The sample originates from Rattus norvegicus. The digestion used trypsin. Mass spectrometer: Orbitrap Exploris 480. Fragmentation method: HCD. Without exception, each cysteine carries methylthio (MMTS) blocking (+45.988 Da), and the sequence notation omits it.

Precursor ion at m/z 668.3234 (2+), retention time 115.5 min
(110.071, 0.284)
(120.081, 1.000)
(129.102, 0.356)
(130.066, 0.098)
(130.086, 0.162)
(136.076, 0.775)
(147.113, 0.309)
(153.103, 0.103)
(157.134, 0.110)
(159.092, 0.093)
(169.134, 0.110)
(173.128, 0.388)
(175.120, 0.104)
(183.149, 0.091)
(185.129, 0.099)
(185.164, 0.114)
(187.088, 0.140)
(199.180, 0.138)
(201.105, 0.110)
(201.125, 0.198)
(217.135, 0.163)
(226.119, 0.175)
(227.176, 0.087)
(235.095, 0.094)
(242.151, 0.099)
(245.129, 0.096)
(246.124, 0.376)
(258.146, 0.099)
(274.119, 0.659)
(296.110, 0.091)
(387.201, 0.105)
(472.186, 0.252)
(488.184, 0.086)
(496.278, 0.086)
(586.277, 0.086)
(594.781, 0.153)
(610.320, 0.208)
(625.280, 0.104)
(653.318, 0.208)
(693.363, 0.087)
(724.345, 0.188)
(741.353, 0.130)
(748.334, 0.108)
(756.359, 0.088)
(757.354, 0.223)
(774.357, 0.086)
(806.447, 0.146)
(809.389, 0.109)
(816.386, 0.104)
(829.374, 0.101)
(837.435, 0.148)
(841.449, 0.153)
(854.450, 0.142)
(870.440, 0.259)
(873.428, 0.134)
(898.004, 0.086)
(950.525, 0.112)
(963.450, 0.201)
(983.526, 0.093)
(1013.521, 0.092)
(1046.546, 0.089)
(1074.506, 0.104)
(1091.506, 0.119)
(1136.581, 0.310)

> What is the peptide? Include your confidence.
FPQFYPFLCK (strong)

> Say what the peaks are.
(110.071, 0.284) [n/a]
(120.081, 1.000) [imm. F]
(129.102, 0.356) [y(1)-H2O]
(130.066, 0.098) [n/a]
(130.086, 0.162) [y(1)-NH3]
(136.076, 0.775) [imm. Y]
(147.113, 0.309) [y(1)]
(153.103, 0.103) [n/a]
(157.134, 0.110) [n/a]
(159.092, 0.093) [n/a]
(169.134, 0.110) [n/a]
(173.128, 0.388) [n/a]
(175.120, 0.104) [n/a]
(183.149, 0.091) [n/a]
(185.129, 0.099) [n/a]
(185.164, 0.114) [n/a]
(187.088, 0.140) [n/a]
(199.180, 0.138) [n/a]
(201.105, 0.110) [n/a]
(201.125, 0.198) [n/a]
(217.135, 0.163) [a(2)]
(226.119, 0.175) [n/a]
(227.176, 0.087) [n/a]
(235.095, 0.094) [n/a]
(242.151, 0.099) [n/a]
(245.129, 0.096) [b(2)]
(246.124, 0.376) [n/a]
(258.146, 0.099) [n/a]
(274.119, 0.659) [n/a]
(296.110, 0.091) [y(2)]
(387.201, 0.105) [n/a]
(472.186, 0.252) [n/a]
(488.184, 0.086) [n/a]
(496.278, 0.086) [n/a]
(586.277, 0.086) [y(9)-NH3(2+)]
(594.781, 0.153) [y(9)(2+)]
(610.320, 0.208) [n/a]
(625.280, 0.104) [n/a]
(653.318, 0.208) [y(5)]
(693.363, 0.087) [n/a]
(724.345, 0.188) [n/a]
(741.353, 0.130) [n/a]
(748.334, 0.108) [n/a]
(756.359, 0.088) [n/a]
(757.354, 0.223) [n/a]
(774.357, 0.086) [n/a]
(806.447, 0.146) [n/a]
(809.389, 0.109) [n/a]
(816.386, 0.104) [y(6)]
(829.374, 0.101) [n/a]
(837.435, 0.148) [n/a]
(841.449, 0.153) [n/a]
(854.450, 0.142) [n/a]
(870.440, 0.259) [n/a]
(873.428, 0.134) [n/a]
(898.004, 0.086) [n/a]
(950.525, 0.112) [n/a]
(963.450, 0.201) [y(7)]
(983.526, 0.093) [n/a]
(1013.521, 0.092) [n/a]
(1046.546, 0.089) [n/a]
(1074.506, 0.104) [n/a]
(1091.506, 0.119) [y(8)]
(1136.581, 0.310) [n/a]
Probably mixed in: SWLPMGADYIIM[+15.9949]NYSVK [z=3] - b(2) = 274.119, b(3) = 387.201, y(4) = 496.278, y(5) = 610.320, y(6) = 757.354, y(7) = 870.440, y(8) = 983.526